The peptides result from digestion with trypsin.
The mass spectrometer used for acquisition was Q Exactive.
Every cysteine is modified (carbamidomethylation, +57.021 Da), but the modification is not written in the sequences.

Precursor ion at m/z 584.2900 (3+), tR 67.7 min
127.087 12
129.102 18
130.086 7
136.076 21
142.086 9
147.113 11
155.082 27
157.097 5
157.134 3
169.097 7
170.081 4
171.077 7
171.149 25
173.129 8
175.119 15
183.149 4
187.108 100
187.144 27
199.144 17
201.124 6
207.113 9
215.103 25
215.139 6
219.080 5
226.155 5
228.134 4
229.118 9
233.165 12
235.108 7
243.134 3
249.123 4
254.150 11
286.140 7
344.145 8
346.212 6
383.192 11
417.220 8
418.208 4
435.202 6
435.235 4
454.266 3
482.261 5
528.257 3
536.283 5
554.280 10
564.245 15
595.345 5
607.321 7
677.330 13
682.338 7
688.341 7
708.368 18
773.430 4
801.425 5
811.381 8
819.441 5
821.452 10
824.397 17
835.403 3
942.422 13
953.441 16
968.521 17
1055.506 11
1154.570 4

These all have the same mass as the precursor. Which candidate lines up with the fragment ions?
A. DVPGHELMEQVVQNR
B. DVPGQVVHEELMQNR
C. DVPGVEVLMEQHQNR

Pick C, DVPGVEVLMEQHQNR.

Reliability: 99%
Identified fragments:
mz,ion
187.11,a2
215.10,b2
175.12,y1
942.42,y7
1055.51,y8
383.19,internal PGVE
254.15,internal VPG
554.28,y4
811.38,y6
417.22,y3
682.34,y5
286.14,internal GVE
482.26,internal PGVEV
595.35,internal PGVEVL
1154.57,y9
528.26,y8++